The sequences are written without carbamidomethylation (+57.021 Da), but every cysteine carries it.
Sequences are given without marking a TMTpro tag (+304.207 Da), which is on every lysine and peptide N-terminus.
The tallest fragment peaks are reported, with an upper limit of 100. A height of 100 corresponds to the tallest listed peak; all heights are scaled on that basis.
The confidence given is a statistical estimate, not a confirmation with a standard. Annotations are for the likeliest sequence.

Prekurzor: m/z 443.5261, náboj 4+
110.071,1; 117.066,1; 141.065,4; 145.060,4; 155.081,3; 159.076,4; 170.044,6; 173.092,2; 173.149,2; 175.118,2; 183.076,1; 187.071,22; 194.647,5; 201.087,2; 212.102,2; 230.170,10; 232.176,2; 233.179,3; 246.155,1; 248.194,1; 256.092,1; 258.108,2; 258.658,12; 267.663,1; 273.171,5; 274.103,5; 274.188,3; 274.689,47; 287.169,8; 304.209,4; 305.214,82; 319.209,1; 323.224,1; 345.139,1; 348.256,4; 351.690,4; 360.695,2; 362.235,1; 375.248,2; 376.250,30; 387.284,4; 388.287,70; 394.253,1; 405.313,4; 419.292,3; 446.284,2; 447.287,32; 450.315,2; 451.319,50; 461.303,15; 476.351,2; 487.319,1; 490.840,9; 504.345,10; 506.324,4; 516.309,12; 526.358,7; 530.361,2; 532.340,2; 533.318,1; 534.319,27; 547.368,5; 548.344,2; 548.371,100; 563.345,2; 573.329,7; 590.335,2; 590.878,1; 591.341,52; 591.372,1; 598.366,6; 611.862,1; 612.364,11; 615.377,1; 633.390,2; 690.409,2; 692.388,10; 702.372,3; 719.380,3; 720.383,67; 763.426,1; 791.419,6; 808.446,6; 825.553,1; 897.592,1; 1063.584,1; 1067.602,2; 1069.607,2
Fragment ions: {"internal SG-CO": 117.066, "internal AS-H2O": 141.065, "internal SG": 145.060, "internal AS": 159.076, "internal EA-CO": 173.092, "internal EA-H2O": 183.076, "internal GE": 187.071, "internal EA": 201.087, "internal SGE-H2O": 256.092, "internal GEA": 258.108, "internal SGE": 274.103, "y2++": 274.689, "tag ion": 305.214, "internal ASGE": 345.139, "a1": 348.256, "b1": 376.250, "y5+++": 394.253, "a2": 419.292, "b2": 447.287, "y1": 451.319, "internal AK-CO": 476.351, "y3++": 490.840, "internal AK": 504.345, "a3": 506.324, "b3-H2O": 516.309, "y4++": 526.358, "y2-H2O": 530.361, "b3": 534.319, "y2": 548.371, "a4": 563.345, "b4-H2O": 573.329, "y5++": 590.878, "b4": 591.341, "b7++": 612.364, "internal EAK-H2O": 615.377, "internal EAK": 633.390, "internal GEAK": 690.409, "a5": 692.388, "b5-H2O": 702.372, "b5": 720.383, "a6": 763.426, "b6": 791.419}
Assignment: AASGEAKPK
Assignment confidence: almost certain
Could also be: none in contention
Error: -3.8 ppm | Share of listed intensity explained: 75% | Backbone bonds with an ion: 8 of 8 | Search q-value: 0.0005

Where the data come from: The sample under study is from Homo sapiens. Digestion enzyme: trypsin. The measurements used Orbitrap Exploris 480 as the mass spectrometer and HCD for fragmentation.